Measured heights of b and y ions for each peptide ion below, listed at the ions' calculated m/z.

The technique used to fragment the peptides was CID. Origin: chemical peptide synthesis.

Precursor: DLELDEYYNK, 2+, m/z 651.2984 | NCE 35
[229.118,282] (b2), [261.156,116] (y2), [358.161,480] (b3), [358.666,52] (y5^2), [416.180,7] (y6^2),
[424.219,276] (y3), [471.245,289] (b4), [537.243,176] (y8^2), [586.272,163] (b5), [587.282,340] (y4),
[593.785,32] (y9^2), [715.314,194] (b6), [716.325,331] (y5), [831.352,999] (y6), [878.378,255] (b7),
[944.436,984] (y7), [1041.441,204] (b8), [1073.479,725] (y8), [1155.484,115] (b9), [1186.563,1] (y9)

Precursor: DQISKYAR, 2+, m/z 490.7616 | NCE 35
[175.119,30] (y1), [244.093,556] (b2), [246.156,42] (y2), [269.161,10] (y4^2), [312.677,27] (y5^2),
[357.177,97] (b3), [369.219,202] (y6^2), [403.706,3] (b7^2), [409.219,268] (y3), [433.248,600] (y7^2),
[444.209,48] (b4), [537.314,187] (y4), [572.304,9] (b5), [624.346,999] (y5), [735.367,23] (b6),
[737.430,589] (y6), [806.404,33] (b7), [865.489,1] (y7)

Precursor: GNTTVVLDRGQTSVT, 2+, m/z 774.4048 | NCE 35
[219.134,4] (y2), [273.119,12] (b3), [306.166,28] (y3), [374.167,10] (b4), [407.214,103] (y4),
[432.215,2] (y8^2), [473.235,80] (b5), [507.272,16] (b10^2), [535.272,18] (y5), [538.291,11] (y10^2),
[571.302,44] (b11^2), [572.304,47] (b6), [592.294,69] (y6), [621.826,109] (b12^2), [638.349,113] (y12^2),
[665.341,146] (b13^2), [685.388,59] (b7), [688.873,150] (y13^2), [714.876,999] (b14^2), [745.894,12] (y14^2),
[748.395,114] (y7), [800.415,31] (b8), [863.422,258] (y8), [956.516,196] (b9), [976.506,268] (y9),
[1013.537,67] (b10), [1075.574,324] (y10), [1141.596,467] (b11), [1174.643,56] (y11), [1242.644,219] (b12),
[1275.690,18] (y12), [1329.676,99] (b13), [1376.738,2] (y13), [1428.744,4] (b14)